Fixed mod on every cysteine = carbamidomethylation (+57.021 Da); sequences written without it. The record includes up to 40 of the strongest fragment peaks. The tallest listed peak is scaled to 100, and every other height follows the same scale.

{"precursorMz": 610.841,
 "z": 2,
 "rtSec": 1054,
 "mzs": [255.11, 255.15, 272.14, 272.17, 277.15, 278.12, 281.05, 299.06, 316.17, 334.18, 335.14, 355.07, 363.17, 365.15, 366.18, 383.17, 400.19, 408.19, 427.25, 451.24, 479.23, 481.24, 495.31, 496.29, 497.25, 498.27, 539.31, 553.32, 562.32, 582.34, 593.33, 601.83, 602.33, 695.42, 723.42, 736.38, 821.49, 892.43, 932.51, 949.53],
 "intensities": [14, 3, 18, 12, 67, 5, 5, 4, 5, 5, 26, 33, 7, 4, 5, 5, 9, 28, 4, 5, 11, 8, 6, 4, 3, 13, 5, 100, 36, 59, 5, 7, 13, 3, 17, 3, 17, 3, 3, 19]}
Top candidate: DRQPLIPERP
Certainty: secure
Mods: none
Calculated monoisotopic mass: 1219.6673 Da
Protein match: NADH-quinone oxidoreductase subunit C (nuoC, Q1D8S6)
Protein positions: 133-142
Cleavage: one end was not made by the enzyme
Order taken from the database: P7-E8, R9-P10
Fragment assignments: y2 +RP = 272.17 | y4 +PE = 498.27 | y7 +PLI = 821.49 | y9++ +RQ = 553.32 | b2 +DR = 272.14 | b3 +Q = 400.19 | b4 +P = 497.25 | b6 +LI = 723.42 | b8 +PE = 949.53 | y2-NH3 = 255.15 | y4-NH3 = 481.24 | y8-NH3 = 932.51 | b2-NH3 = 255.11 | b3-NH3 = 383.17 | b4-H2O = 479.23 | a6 = 695.42 | p-H2O++ = 601.83 | p-NH3++ = 602.33 | RQPL internal = 495.31 | IPER internal = 496.29

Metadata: Sampled organism(s): Myxococcus xanthus DK 1622. Peptides were generated by digestion with trypsin. These are HCD spectra acquired on Orbitrap Exploris 480.